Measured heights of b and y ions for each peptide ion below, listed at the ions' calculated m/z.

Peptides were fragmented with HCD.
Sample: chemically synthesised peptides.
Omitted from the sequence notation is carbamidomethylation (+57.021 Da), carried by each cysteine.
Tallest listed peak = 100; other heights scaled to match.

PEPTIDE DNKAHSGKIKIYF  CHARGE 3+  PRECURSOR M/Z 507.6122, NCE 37
166.086	100	y1
230.077	16	b2
283.638	11	b5++
327.154	3	b6++
329.150	61	y2
358.172	6	b3
419.712	4	b8++
429.209	19	b4
442.234	4	y3
476.254	7	b9++
478.284	6	y8++
540.301	10	b10++
546.814	11	y9++
566.268	11	b5
570.329	11	y4
582.332	7	y10++
596.844	7	b11++
646.380	7	y11++
653.300	3	b6
678.375	3	b12++
683.413	4	y5
710.322	3	b7
811.508	1	y6
838.417	3	b8
868.529	3	y7
951.501	4	b9
955.561	4	y8

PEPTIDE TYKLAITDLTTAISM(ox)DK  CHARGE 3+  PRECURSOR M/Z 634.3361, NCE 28
147.113	14	y1
262.140	9	y2
265.118	12	b2
391.192	9	y7++
393.213	6	b3
409.175	18	y3
441.715	6	y8++
453.750	42	b8++
496.207	65	y4
506.297	17	b4
510.292	17	b9++
560.816	17	b10++
577.334	23	b5
609.291	100	y5
611.340	3	b11++
680.328	88	y6
690.419	30	b6
754.897	5	y14++
781.376	98	y7
791.466	15	b7
818.945	5	y15++
882.424	58	y8
906.493	88	b8
995.508	5	y9
1019.577	23	b9
1110.535	5	y10
1120.625	6	b10
1292.710	5	b12

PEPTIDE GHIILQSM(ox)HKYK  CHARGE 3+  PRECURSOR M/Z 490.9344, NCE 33
147.113	11	y1
195.088	100	b2
288.169	2	y4++
308.172	39	b3
310.176	13	y2
405.202	2	y6++
421.256	19	b4
438.271	7	y3
469.232	3	y7++
517.266	3	b9++
525.774	14	y8++
534.340	14	b5
575.330	11	y4
581.313	2	b10++
582.316	16	y9++
638.858	18	y10++
662.398	3	b6
722.365	3	y5
749.430	2	b7
809.397	11	y6
937.456	6	y7
1050.540	8	y8

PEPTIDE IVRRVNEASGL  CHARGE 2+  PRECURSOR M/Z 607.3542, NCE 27
132.102	3	y1
189.123	8	y2
213.160	2	b2
276.155	7	y3
347.193	2	y4
369.261	1	b3
369.740	3	b6++
434.262	21	b7++
469.780	7	b8++
501.278	2	y9++
513.296	7	b9++
525.362	3	b4
541.807	8	b10++
550.812	100	y10++
845.448	3	y8